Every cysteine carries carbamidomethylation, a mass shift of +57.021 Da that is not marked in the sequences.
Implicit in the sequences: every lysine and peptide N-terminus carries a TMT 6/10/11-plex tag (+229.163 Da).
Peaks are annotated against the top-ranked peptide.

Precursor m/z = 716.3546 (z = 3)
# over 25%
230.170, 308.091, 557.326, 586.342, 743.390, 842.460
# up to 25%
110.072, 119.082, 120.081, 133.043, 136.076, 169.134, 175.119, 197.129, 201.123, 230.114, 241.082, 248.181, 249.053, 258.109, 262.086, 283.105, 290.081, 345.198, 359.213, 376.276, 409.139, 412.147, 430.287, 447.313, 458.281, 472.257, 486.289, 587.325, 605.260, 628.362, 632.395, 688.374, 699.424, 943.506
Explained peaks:
308.09 y2 +CE
409.14 y3 +T
605.26 y5 +PV
486.29 b3 +NAA
557.33 b4 +A
628.36 b5 +A
743.39 b6 +D
842.46 b7 +V
943.51 b8 +T
290.08 y2-H2O
258.11 internal AAD
133.04 immonium C(cam)
230.17 intact tag
Proposed sequence: NAAAADVTTQEQLPVTCE
Conf.: 0.99
Not ruled out: none in contention
PTMs: only the fixed ones | Theoretical neutral mass: 2146.0415 Da | Mass error: +0.2 ppm | Backbone bonds with an ion: 9 of 17 | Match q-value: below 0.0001 | From protein: A-kinase anchor protein 200 (Akap200, Q9VLL3) | Taxon: Drosophila melanogaster | Precursor neutral mass: 2146.042 Da | Residues whose order the peaks leave open: N1-A3, T9-L13, P14-V15, C17-E18

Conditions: Taxonomy: Drosophila melanogaster. Sample conditions: extract: iPOND streptavidin pull-down of EdU-labelled nascent chromatin; multiplexed conditions: EdU pulse and thymidine chase replicates. enzyme=trypsin. The spectra were recorded with HCD fragmentation.